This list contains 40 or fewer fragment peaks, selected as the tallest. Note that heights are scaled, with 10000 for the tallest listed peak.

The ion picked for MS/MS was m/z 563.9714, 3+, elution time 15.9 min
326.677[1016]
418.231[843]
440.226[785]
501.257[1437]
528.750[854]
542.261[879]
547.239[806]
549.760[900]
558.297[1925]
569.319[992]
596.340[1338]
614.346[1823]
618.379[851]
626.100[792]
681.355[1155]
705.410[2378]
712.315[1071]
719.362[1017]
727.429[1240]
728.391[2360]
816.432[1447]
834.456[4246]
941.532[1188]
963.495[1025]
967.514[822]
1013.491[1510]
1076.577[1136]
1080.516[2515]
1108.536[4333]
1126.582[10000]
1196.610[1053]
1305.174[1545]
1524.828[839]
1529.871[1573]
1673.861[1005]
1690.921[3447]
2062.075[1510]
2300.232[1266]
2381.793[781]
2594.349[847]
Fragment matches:
618.379 → y5+
705.410 → y6+ +S
834.456 → y7+ +E
963.495 → y8+ +E
1076.577 → y9+ +L
614.346 → b6+
727.429 → b7+ +L
816.432 → y7-H2O+
596.340 → b6-H2O+
967.514 → b9-H2O+
558.297 → p-NH3+++
Interpretation: KSVDAILEESTEKLK
Certainty: high, 90%
Also possible: none in contention
Modified residues: none; Elemental formula: C73H128N18O27; Calculated mass: 1688.9196 Da; Mass error: -16.1 ppm; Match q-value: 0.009; Source protein: Ubiquitin carboxyl-terminal hydrolase 47 (Usp47, A0A8I6A571); Protein's organism: Rattus norvegicus; Measured neutral mass: 1688.892 Da; Residues whose order the peaks leave open: K1-I6, T11-K15

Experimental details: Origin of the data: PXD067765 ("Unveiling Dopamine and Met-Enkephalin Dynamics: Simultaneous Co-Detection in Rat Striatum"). The analysed material came from Rattus norvegicus. The sample: material: striatal slice releasate; extract: C18 microbead capture. Digestion: none; peptides measured without protease treatment. The instrument was timsTOF Pro 2.